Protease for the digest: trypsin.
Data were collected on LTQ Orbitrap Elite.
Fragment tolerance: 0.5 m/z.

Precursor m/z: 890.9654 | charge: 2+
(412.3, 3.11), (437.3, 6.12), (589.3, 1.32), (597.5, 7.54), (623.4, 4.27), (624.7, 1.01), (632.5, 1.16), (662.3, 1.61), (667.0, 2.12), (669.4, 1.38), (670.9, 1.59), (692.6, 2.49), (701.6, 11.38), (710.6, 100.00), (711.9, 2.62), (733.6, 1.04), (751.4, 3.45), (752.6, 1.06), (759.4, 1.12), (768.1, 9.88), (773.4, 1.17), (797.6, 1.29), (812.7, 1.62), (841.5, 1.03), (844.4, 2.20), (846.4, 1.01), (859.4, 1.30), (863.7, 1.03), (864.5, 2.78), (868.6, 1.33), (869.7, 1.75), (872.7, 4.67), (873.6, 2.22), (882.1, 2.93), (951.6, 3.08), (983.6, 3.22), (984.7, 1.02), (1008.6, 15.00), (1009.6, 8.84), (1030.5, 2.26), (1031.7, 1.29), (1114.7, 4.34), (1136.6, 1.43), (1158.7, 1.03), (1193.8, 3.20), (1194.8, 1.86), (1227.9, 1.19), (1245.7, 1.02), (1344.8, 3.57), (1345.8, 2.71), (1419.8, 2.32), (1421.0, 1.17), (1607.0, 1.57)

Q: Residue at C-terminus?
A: Arginine, written R.

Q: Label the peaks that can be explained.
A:
* 437.3 = y3 +YVR
* 623.4 = y5 +AD
* 751.4 = y6 +K
* 864.5 = y7 +L
* 951.6 = y8 +S
* 1008.6 = y9 +G
* 1193.8 = y11 +GK
* 597.5 = y11++
* 1419.8 = y13 +PE
* 710.6 = y13++
* 768.1 = y14++ +D
* 1030.5 = b10
* 1158.7 = b11 +K
* 1344.8 = b13 +AD
* 701.6 = y13-H2O++
* 882.1 = prec-H2O++
* 752.6 = y6 iso1
* 1009.6 = y9 iso1
* 1031.7 = b10 iso1
* 1194.8 = y11 iso1
* 1345.8 = b13 iso1
* 1421.0 = y13 iso1

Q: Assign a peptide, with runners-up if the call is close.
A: VFDPEGKGSLKADYVR, 0.99